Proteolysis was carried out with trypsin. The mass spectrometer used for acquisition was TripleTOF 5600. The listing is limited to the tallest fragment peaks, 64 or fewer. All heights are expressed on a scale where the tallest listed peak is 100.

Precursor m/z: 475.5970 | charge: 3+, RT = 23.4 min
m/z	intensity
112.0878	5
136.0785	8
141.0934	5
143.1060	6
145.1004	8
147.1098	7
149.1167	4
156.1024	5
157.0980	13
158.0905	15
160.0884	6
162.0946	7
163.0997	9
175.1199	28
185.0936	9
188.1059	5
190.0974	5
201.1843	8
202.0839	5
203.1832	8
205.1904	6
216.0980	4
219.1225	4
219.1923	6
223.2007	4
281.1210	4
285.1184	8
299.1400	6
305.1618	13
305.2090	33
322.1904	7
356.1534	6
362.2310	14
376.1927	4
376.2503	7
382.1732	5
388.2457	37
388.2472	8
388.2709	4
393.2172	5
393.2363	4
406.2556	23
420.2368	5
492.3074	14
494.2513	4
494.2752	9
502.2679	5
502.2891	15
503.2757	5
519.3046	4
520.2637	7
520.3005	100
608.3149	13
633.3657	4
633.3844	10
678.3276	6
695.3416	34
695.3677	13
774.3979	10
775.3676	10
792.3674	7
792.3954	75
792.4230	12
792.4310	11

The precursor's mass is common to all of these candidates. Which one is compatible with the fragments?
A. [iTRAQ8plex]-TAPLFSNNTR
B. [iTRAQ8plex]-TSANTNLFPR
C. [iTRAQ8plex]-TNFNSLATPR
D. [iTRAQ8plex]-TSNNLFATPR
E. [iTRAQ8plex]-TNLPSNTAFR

Candidate E. Series b and y, matched ions: 2 for A, 2 for B, 3 for C, 2 for D and 10 for E.

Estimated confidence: firm
Annotation:
y1: 175.1199
y2: 322.1904
y3: 393.2172
y4: 494.2752
y5: 608.3149
y6: 695.3416
y7: 792.3954
b1: 406.2556
b2: 520.3005
b3: 633.3844
y1-NH3: 158.0905
y2-NH3: 305.1618
y3-NH3: 376.1927
y6-NH3: 678.3276
y7-H2O: 774.3979
y7-NH3: 775.3676
b2-H2O: 502.2891
b2-NH3: 503.2757
a2: 492.3074
int. NT: 216.0980
imm R-NH3: 112.0878
tag ion: 305.2090